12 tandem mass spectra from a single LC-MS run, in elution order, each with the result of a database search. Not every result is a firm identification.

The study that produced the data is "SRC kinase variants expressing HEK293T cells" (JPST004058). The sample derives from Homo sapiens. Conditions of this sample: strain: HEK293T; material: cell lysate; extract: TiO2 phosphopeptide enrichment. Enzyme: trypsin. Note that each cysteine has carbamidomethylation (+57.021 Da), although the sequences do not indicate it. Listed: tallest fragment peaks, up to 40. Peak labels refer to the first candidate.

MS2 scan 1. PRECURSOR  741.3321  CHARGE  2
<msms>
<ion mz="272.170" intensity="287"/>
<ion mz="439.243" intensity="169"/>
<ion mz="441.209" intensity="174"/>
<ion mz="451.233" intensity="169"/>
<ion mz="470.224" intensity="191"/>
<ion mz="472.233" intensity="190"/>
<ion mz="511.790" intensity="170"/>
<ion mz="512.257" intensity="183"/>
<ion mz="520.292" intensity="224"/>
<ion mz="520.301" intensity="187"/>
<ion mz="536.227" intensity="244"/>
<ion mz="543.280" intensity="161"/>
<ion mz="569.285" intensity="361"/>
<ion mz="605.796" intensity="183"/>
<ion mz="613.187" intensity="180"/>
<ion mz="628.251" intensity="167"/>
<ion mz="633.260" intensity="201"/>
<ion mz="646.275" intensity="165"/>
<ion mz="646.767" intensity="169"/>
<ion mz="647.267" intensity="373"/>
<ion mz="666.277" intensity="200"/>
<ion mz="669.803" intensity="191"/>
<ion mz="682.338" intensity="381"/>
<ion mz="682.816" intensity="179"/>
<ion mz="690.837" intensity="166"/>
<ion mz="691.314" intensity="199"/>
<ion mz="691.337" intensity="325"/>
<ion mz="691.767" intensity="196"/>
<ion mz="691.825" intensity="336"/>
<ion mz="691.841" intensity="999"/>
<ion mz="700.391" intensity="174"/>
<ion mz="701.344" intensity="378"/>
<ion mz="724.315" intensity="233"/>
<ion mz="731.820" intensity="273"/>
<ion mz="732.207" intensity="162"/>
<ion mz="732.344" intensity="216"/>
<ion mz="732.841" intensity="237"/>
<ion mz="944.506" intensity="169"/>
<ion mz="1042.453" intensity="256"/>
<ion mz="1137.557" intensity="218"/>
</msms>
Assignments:
ion	m/z
y2	272.170
y9-H3PO4++	472.233
b4	441.209
y5	543.280
Best hit: PQSQPPHS(+79.97)SPSPR - 15%; PQSQPPHSSPS(+79.97)PR - 10%
Localization is not certain.

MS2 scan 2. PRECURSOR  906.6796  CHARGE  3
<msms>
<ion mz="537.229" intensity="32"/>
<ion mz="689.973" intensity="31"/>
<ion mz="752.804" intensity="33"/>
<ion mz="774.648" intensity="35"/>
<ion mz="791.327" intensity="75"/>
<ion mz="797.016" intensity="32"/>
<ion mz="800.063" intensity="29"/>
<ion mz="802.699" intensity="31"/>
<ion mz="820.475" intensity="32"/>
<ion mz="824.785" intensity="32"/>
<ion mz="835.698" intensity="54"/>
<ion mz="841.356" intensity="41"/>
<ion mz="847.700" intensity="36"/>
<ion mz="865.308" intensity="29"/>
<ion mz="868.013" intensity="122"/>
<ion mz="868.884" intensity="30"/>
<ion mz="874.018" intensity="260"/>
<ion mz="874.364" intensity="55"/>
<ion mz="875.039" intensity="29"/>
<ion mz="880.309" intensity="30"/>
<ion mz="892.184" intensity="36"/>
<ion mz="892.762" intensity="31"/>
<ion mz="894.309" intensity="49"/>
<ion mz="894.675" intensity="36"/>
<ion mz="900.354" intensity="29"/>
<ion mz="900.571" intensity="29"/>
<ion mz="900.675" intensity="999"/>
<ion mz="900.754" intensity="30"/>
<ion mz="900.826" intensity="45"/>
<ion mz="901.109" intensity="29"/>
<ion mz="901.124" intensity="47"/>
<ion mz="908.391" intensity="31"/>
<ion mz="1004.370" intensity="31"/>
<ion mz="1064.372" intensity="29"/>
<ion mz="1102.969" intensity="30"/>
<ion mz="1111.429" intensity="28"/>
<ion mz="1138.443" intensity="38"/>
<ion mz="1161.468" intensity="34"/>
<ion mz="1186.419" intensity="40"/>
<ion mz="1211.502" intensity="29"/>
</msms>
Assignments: none made
Best hit: unidentified

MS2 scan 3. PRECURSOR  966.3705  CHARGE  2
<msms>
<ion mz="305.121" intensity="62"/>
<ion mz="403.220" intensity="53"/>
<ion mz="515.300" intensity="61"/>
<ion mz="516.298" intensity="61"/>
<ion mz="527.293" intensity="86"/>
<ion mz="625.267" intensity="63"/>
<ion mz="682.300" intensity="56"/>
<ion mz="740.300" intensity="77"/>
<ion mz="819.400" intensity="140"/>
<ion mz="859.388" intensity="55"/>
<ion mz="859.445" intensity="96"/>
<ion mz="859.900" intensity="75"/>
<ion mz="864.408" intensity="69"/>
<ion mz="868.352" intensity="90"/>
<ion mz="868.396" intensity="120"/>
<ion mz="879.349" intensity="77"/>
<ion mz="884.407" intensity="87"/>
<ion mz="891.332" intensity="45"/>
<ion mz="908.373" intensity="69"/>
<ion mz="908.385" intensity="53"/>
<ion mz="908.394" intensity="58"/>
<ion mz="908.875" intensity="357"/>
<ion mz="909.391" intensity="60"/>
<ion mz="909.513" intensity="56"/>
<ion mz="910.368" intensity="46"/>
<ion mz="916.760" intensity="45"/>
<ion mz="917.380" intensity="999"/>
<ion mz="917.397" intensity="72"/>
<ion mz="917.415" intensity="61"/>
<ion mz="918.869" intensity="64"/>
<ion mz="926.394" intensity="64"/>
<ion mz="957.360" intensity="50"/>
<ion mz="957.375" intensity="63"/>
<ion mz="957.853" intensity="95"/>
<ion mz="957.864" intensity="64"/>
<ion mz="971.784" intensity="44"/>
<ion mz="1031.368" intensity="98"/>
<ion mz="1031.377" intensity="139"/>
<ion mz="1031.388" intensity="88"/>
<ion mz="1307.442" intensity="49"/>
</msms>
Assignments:
ion	m/z
parent-H3PO4++	917.380
parent-NH3++	957.853
y7	868.352
y5-H3PO4	527.293
y6	740.300
y14++	879.349
parent-H2O++ 13C	957.864
y5	625.267
b5	515.300
b6	682.300
parent-H2O++	957.360
b11	1307.442
Best hit: SSARLS(+79.97)QSS(+79.97)QDSS(+79.97)PVR - 15%; SSARLS(+79.97)QS(+79.97)SQDSS(+79.97)PVR - 15%; SSARLS(+79.97)QSS(+79.97)QDS(+79.97)SPVR - 5%
Localization is not certain.

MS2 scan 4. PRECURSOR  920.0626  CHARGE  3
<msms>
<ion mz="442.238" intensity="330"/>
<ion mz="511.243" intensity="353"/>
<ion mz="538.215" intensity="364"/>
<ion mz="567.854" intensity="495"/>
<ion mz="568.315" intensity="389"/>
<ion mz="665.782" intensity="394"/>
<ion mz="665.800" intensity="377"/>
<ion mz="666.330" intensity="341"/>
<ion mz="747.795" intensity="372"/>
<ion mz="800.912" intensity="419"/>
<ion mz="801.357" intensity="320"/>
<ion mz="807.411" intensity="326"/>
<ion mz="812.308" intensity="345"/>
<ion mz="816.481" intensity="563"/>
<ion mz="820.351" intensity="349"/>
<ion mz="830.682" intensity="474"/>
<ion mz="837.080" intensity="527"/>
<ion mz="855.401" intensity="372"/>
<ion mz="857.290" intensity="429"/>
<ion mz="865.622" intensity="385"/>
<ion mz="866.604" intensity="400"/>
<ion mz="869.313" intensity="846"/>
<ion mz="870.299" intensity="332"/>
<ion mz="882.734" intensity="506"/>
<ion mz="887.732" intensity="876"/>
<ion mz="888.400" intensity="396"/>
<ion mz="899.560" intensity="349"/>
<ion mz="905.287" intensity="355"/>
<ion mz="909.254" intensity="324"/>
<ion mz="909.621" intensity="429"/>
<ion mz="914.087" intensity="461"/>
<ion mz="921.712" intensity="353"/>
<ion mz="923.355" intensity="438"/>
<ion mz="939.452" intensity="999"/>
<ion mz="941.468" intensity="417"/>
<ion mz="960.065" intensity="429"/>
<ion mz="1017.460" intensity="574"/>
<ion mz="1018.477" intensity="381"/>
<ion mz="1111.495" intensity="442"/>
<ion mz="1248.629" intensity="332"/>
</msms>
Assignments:
ion	m/z
b9	939.452
b22-H3PO4++	1111.495
y11++	665.782
b10-H2O	1018.477
y8++	538.215
b6-H2O	666.330
y4-H3PO4	442.238
Best hit: TEEARPSPAPGPGT(+79.97)PTGT(+79.97)PTRTPS(+79.97)R - 15%; TEEARPSPAPGPGT(+79.97)PTGT(+79.97)PTRT(+79.97)PSR - 15%
Localization is not certain.

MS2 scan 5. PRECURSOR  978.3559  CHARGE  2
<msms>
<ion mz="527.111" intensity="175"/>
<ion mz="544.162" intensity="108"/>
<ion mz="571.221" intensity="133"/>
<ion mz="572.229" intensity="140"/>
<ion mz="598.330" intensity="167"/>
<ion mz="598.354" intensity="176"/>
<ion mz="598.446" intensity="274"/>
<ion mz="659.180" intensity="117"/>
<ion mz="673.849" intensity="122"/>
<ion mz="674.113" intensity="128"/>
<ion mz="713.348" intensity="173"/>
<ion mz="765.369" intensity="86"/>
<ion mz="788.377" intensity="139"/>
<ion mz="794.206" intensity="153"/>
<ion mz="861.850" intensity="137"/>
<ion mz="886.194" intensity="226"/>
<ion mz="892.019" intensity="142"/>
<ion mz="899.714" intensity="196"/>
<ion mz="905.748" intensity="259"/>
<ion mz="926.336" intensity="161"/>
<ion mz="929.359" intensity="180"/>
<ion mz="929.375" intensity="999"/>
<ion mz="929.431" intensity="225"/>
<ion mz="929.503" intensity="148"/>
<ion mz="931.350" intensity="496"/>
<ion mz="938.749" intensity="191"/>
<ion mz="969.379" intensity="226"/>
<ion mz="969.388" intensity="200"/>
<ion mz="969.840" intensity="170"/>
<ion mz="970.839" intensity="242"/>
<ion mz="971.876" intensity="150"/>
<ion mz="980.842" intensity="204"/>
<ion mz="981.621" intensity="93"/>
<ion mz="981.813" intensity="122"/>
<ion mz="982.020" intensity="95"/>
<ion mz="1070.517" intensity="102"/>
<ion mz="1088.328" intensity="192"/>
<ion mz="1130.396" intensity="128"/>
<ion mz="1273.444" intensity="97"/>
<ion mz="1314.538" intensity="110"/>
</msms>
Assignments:
ion	m/z
b7	886.194
parent-H3PO4++	929.359
b4	527.111
y6	713.348
parent-NH3++	969.840
y5	598.330
b5-H3PO4	544.162
y9	1070.517
Best hit: DEDS(+79.97)DEDDELDSVQHK - 80%

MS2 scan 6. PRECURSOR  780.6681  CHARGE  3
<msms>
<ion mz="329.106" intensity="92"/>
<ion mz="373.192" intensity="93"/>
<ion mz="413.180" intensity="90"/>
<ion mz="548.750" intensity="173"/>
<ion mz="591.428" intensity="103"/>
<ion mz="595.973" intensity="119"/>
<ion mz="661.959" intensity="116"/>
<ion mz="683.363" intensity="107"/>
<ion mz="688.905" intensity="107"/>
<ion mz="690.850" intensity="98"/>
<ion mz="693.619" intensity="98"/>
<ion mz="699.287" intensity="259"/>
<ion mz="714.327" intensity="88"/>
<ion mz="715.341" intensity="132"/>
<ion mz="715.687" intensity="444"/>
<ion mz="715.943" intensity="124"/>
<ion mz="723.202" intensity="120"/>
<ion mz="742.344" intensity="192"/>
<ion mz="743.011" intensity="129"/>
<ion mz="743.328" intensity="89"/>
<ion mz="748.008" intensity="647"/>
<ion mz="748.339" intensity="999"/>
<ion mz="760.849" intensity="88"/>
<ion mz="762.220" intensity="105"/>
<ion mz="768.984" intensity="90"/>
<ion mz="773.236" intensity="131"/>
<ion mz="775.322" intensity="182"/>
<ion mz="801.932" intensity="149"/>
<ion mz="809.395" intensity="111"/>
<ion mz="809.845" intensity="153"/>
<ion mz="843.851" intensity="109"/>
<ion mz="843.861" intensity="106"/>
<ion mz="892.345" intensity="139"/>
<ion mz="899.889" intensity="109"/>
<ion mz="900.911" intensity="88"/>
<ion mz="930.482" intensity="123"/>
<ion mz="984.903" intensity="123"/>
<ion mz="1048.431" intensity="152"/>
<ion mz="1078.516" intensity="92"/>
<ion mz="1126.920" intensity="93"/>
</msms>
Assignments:
ion	m/z
parent-H3PO4+++ 13C	748.339
parent-H3PO4+++	748.008
y9++	548.750
y17++	1048.431
y14++	892.345
y15-H3PO4++	899.889
b3	373.192
y6++	413.180
Best hit: MLQAIS(+79.97)PKQS(+79.97)PSSS(+79.97)PTRER - 45%; MLQAIS(+79.97)PKQS(+79.97)PSS(+79.97)SPTRER - 10%; MLQAIS(+79.97)PKQS(+79.97)PS(+79.97)SSPTRER - 5%; MLQAIS(+79.97)PKQS(+79.97)PSSSPT(+79.97)RER - 5%
Localization is not certain.

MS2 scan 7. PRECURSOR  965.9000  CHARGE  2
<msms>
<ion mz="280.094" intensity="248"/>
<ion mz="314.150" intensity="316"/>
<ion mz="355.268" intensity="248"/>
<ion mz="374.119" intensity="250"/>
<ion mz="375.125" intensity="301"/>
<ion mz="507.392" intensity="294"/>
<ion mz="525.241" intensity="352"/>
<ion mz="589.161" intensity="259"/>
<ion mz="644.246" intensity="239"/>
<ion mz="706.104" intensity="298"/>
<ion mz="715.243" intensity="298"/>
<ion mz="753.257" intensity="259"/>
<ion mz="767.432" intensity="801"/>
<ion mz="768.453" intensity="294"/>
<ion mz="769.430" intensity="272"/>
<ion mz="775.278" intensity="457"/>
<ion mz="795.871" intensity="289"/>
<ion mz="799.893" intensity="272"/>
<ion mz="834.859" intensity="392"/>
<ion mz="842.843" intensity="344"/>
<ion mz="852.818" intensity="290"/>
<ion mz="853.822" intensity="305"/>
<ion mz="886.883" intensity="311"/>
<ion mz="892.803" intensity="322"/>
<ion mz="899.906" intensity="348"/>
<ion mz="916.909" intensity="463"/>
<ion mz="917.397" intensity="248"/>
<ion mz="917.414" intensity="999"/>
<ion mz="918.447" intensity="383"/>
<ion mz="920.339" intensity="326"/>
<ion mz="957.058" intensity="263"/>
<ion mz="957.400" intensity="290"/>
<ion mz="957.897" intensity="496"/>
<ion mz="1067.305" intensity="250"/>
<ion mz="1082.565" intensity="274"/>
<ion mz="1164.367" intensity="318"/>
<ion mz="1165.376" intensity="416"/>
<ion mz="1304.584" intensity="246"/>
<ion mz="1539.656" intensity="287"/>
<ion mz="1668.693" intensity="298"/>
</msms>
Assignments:
ion	m/z
parent-H3PO4++ 13C	917.414
b7	767.432
parent-NH3++ 13C	957.897
parent-H3PO4++	916.909
y9 13C	1165.376
b14++	834.859
y9	1164.367
b14	1668.693
y14++	852.818
parent-NH3++	957.400
b13	1539.656
y3-H2O	374.119
y8	1067.305
b3	355.268
Best hit: LLKPGEEPSEY(+79.97)TDEED - 40%; LLKPGEEPS(+79.97)EYTDEED - 40%
Localization is not certain.

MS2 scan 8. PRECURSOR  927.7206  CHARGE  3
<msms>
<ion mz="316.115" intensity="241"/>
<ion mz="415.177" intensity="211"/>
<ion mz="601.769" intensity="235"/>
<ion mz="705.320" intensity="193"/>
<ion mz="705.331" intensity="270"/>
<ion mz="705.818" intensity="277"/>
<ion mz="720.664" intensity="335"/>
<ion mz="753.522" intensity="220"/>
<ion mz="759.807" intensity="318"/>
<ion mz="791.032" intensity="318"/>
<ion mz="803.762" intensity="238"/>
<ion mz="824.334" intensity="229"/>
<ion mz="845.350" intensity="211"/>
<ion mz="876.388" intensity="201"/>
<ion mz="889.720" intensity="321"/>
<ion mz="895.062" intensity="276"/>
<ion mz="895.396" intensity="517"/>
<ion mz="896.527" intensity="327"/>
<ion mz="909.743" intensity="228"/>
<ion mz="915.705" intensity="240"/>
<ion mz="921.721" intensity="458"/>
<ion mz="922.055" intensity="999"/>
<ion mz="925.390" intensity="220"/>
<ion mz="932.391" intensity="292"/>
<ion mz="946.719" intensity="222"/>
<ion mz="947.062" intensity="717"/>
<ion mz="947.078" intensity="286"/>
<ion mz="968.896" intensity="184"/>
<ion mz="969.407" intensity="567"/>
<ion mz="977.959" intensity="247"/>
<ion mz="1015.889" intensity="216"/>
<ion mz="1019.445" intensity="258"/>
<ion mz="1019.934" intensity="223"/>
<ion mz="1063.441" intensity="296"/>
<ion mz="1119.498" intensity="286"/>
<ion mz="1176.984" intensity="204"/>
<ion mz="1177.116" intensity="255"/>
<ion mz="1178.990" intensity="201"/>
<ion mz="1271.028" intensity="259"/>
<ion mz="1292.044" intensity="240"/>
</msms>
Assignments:
ion	m/z
parent-NH3+++	922.055
parent-H3PO4+++ 13C	895.396
parent-H2O+++	921.721
b9	932.391
y12++ 13C	705.818
parent-H3PO4+++	895.062
b3	316.115
y16++	925.390
b8	845.350
y21++	1176.984
y16-H3PO4++	876.388
y12++	705.320
y17++	968.896
Best hit: EDALDDSVSS(+79.97)SSVHAS(+79.97)PLASS(+79.97)PVRK - 10%; EDALDDSVSSS(+79.97)SVHAS(+79.97)PLASS(+79.97)PVRK - 10%; EDALDDSVSSSS(+79.97)VHAS(+79.97)PLASS(+79.97)PVRK - 10%
Localization is not certain.

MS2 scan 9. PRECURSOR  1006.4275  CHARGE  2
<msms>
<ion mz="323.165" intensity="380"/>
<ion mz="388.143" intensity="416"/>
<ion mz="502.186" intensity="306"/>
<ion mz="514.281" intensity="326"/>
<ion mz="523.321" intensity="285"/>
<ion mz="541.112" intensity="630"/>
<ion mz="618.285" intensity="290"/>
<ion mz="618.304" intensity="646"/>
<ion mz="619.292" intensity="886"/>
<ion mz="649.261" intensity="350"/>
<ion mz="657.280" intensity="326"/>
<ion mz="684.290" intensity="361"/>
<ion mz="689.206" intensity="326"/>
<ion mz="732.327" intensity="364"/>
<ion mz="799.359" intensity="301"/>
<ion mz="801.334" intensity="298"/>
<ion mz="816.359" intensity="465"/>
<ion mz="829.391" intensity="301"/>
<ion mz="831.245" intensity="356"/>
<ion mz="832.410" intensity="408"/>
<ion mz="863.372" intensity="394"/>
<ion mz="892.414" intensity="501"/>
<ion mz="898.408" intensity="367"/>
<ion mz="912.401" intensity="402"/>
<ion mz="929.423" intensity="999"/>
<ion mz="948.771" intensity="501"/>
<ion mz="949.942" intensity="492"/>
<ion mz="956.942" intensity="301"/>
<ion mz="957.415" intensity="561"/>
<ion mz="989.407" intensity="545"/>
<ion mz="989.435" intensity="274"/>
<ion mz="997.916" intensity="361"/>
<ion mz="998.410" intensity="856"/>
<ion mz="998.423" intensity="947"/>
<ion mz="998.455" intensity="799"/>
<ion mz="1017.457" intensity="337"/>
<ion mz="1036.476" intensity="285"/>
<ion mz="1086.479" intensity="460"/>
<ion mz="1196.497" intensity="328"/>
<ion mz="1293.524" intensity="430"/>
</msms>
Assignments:
ion	m/z
b9	929.423
b10-H3PO4	998.455
parent-H3PO4++	957.415
y11-NH3	1293.524
b4	388.143
b9-NH3	912.401
y15++	863.372
y8-H2O	898.408
y6	732.327
b7-H2O	684.290
parent-NH3++	997.916
y10	1196.497
b5	502.186
y7	829.391
y5	618.285
Best hit: N(+0.98)GNTNSLNLS(+79.97)SPNPMENK - 55%; NGN(+0.98)TNSLNLS(+79.97)SPNPMENK - 10%

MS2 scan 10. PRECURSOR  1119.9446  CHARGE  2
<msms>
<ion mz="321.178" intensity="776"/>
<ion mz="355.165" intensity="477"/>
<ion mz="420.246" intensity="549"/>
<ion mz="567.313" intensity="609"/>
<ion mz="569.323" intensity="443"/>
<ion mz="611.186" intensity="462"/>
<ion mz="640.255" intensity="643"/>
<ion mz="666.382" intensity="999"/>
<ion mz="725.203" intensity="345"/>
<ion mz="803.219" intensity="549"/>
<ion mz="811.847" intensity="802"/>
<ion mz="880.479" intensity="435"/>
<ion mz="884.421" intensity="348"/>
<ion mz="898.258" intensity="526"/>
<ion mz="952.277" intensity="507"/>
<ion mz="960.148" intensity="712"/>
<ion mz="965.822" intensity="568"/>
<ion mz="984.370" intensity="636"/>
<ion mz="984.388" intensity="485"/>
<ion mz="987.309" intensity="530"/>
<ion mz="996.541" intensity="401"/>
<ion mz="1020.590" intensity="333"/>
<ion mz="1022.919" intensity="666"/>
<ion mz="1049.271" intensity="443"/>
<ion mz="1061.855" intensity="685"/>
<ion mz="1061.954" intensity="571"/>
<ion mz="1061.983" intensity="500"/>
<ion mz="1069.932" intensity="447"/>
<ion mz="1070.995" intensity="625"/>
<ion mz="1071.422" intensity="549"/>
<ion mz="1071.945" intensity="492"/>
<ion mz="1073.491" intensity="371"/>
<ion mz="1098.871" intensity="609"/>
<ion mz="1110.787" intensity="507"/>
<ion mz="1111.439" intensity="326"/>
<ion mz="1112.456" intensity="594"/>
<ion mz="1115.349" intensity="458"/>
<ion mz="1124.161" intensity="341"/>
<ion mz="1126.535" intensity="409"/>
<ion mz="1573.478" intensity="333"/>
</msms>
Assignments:
ion	m/z
y6	666.382
y3	321.178
y5	567.313
y4	420.246
y17++	984.388
b4-H2O	355.165
b10	1115.349
y8	880.479
parent-NH3++	1111.439
Best hit: EAATSS(+79.97)DDEEEDDVVFVSSK - 60%; EAATS(+79.97)SDDEEEDDVVFVSSK - 25%; EAAT(+79.97)SSDDEEEDDVVFVSSK - 5%
Localization is not certain.

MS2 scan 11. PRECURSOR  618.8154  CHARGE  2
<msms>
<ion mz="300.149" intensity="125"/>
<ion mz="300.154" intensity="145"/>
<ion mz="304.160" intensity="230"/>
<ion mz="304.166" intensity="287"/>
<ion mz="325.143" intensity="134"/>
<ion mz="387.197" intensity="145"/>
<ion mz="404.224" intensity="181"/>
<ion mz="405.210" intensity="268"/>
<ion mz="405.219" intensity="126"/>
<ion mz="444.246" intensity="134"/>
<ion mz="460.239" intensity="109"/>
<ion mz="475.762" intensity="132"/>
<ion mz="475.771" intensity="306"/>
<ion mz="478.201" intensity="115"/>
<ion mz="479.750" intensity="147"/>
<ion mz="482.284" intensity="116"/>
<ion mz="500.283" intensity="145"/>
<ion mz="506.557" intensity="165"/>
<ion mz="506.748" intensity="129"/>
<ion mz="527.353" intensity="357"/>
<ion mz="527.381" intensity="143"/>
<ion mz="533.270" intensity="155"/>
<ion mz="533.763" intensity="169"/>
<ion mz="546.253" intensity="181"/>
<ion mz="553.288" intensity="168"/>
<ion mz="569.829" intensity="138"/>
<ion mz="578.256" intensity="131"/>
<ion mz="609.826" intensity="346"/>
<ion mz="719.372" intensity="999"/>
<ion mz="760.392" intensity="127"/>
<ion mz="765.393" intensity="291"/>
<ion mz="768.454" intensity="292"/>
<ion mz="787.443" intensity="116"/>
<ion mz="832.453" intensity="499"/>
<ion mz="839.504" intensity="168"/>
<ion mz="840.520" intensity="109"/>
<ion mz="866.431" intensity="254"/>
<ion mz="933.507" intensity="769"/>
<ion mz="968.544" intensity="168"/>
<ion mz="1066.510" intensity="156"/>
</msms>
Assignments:
ion	m/z
y5	527.353
y8-H3PO4	768.454
y7	765.393
y8	866.431
y10++	533.763
y9-H3PO4	839.504
y10-H3PO4	968.544
y10	1066.510
b3	300.154
parent-H3PO4++	569.829
y9-H2O++	460.239
Best hit: GLEATAS(+79.97)PGLLK - 80%

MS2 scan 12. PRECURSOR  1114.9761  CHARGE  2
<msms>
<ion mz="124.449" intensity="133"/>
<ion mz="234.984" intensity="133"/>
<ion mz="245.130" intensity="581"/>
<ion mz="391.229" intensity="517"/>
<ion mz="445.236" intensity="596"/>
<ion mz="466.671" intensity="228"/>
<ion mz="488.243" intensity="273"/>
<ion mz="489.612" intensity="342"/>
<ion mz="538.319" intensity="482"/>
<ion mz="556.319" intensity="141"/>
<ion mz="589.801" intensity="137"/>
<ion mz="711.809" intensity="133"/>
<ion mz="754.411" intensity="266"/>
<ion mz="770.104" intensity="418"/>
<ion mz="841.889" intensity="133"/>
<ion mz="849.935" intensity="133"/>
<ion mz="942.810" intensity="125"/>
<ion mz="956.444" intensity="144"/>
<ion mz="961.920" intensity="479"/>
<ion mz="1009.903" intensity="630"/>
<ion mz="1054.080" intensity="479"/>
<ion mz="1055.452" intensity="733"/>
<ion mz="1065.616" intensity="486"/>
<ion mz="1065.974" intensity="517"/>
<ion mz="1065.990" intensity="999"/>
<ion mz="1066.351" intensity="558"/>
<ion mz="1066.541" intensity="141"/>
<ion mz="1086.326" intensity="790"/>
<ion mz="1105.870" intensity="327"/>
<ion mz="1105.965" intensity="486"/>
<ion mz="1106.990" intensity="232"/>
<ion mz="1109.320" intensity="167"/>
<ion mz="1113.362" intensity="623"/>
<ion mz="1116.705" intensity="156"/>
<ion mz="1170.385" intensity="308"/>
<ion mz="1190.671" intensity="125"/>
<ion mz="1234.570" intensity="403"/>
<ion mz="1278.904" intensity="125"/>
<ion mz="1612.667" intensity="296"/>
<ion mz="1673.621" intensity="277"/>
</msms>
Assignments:
ion	m/z
parent-H3PO4++	1065.990
y17++	1009.903
b4-H2O	391.229
parent-H2O++	1105.965
b14	1612.667
y14	1673.621
y4	488.243
b7	754.411
b5	556.319
Best hit: PLPTFPTSECTS(+79.97)DVEPDTR - 25%; PLPTFPTS(+79.97)ECTSDVEPDTR - 10%; PLPTFPTSECT(+79.97)SDVEPDTR - 5%
Localization is not certain.